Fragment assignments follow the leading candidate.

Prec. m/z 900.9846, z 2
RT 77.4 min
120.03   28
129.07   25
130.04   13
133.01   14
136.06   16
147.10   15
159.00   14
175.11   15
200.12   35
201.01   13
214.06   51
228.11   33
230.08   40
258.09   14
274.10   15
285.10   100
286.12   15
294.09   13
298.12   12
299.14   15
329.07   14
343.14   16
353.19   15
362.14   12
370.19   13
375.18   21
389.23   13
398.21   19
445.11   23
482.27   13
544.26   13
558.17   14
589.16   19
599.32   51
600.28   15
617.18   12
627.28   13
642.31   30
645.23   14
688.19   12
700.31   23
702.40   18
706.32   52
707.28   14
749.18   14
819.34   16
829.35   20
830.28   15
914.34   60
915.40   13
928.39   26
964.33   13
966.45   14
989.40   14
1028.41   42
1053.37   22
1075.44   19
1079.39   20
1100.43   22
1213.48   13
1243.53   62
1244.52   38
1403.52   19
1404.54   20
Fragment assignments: 147.10: y1 | 389.23: y3 | 599.32: y5 | 700.31: y6 | 829.35: y7 | 928.39: y8 | 1075.44: y9 | 1243.53: y11 | 1403.52: y12 | 702.40: y12++ | 214.06: b2 | 285.10: b3 | 398.21: b4 | 558.17: b5 | 129.07: y1-H2O | 258.09: y2-H2O | 370.19: a4 | 627.28: a6 | 120.03: immonium F | 600.28: y5 isotope | 1244.52: y11 isotope | 1404.54: y12 isotope
Peptide: VNAIC[+57.0215]PAFVETPLLEK
Chance of being right: 0.99
Modifications: carbamidomethylation on C5
Chemical formula: C82H133N19O24S
Monoisotopic mass: 1799.9492 Da
Precursor error: +3.0 ppm
Matched intensity: 43%
Species: Exaiptasia diaphana
Precursor neutral mass: 1799.955 Da
Order taken from the database: V1-N2, P6-A7, P12-L13, L14-E15

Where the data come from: Organism of origin: Exaiptasia diaphana. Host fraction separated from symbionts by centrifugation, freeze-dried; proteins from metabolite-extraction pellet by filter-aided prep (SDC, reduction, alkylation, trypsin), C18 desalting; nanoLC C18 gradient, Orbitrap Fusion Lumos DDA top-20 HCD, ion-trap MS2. Conditions of this sample: material: host tissue fraction (symbionts removed). Digestion was done with trypsin. Note that the data were acquired on Orbitrap Fusion Lumos with HCD fragmentation. The fragment scans are low resolution (about ±0.5 m/z).